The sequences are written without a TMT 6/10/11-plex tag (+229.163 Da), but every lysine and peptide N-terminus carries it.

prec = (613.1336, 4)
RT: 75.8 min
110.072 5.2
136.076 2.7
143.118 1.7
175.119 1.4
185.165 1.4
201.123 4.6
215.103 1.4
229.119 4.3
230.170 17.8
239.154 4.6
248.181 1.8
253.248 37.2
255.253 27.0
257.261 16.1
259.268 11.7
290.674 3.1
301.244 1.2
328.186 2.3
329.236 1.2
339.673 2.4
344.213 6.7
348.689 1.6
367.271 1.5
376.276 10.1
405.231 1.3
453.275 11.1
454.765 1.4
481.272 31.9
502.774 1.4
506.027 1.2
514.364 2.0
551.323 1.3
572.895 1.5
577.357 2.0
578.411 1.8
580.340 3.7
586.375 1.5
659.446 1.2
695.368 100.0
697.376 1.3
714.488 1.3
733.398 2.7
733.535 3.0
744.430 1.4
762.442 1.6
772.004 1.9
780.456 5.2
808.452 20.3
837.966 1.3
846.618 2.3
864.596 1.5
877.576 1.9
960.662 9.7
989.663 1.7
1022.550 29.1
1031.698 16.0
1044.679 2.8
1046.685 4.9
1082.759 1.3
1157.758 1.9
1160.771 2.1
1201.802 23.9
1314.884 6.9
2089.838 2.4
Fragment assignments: 376.276 y1 +K | 733.535 y2 +K | 367.271 y2^2 | 846.618 y3 +L | 960.662 y4 +N | 1031.698 y5 +A | 572.895 y6^2 +I | 1201.802 y7 +G | 1314.884 y8 +L | 714.488 y9^2 +L | 772.004 y10^2 +D | 344.213 b1 +N | 481.272 b2 +H | 580.340 b3 +V | 290.674 b3^2 | 695.368 b4 +D | 808.452 b5 +L | 1022.550 b7 +VD | 339.673 b4-NH3^2 | 502.774 b7-H2O^2 | 453.275 a2 | 780.456 a5 | 201.123 internal-DL-CO | 215.103 internal-VD | 229.119 internal-DL | 328.186 internal-VDL | 110.072 Imm-H | 230.170 intact tag
Assignment: NHVDLVDLLGIANLKK
Probability: 0.99
PTMs: only the fixed ones; Chemical formula: C103[13C]12H196N25[15N]3O29; Monoisotopic mass: 2448.5037 Da; Error: +0.7 ppm; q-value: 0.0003; Protein match: serine--tRNA ligase (KIW84_064047, A0A9D5AAJ3); Protein positions: 142-157; Organism: Pisum sativum; Precursor neutral mass: 2448.505 Da

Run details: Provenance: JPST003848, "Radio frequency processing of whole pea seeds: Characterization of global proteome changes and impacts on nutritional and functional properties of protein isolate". The sample was prepared from Lathyrus oleraceus subsp. oleraceus. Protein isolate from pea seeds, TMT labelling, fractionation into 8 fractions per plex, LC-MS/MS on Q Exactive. Conditions of this sample: material: seed protein isolate. The protease here was trypsin. Spectrometer: Q Exactive.